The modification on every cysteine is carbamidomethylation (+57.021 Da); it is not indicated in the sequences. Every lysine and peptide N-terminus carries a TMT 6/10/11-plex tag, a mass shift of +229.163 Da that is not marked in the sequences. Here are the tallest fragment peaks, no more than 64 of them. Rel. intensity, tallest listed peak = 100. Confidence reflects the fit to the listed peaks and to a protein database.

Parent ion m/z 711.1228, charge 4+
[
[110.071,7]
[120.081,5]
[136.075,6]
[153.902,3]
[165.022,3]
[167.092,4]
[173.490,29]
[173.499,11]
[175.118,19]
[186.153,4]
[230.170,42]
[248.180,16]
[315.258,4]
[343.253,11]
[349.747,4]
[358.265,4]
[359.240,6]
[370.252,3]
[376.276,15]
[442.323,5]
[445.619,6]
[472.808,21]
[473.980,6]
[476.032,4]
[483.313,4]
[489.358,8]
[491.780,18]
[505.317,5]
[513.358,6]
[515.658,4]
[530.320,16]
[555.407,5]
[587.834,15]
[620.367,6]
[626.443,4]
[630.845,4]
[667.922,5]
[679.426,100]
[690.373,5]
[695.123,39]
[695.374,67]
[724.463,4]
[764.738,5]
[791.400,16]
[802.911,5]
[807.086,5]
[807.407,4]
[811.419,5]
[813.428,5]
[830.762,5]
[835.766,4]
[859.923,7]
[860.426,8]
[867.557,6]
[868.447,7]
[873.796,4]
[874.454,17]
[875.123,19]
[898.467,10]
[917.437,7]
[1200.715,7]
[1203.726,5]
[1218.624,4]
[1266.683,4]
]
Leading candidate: LGLM(+15.99)RDDTIYEDDDVKEAIR [very likely]
PTMs: oxidation on M4
Elemental formula: C116[13C]8H203N29[15N]2O42S
Calculated mass: 2840.4632 Da
Precursor error: -0.4 ppm
Intensity explained: 40%
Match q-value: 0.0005
Source protein: Cytochrome b-c1 complex subunit 7 (UQCRB, A0A4X1U2M7)
Protein's organism: Sus scrofa
Observed mass: 2840.462 Da
Residues the ladder does not order: G2-L3, M4-D7, T8-I9, Y10-D12, V15-E17, A18-I19
Fragment ions: 136.075 [immonium Y], 175.118 [y1], 230.170 [cleaved tag], 315.258 [a1], 343.253 [b1], 359.240 [y3], 472.808 [y6++], 513.358 [b3], 530.320 [y7++], 587.834 [y8++], 630.845 [b9++], 695.123 [p-CH4SO++++], 695.374 [p-CH4SO++++ M+1], 791.400 [y11++], 898.467 [y13++]

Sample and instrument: Sample source (organism): Sus scrofa domesticus. Recorded for this sample: strain: Large White; material: myocardial tissue. The peptides come from proteins digested with trypsin. MS2 spectra: HCD, acquired on Orbitrap Fusion.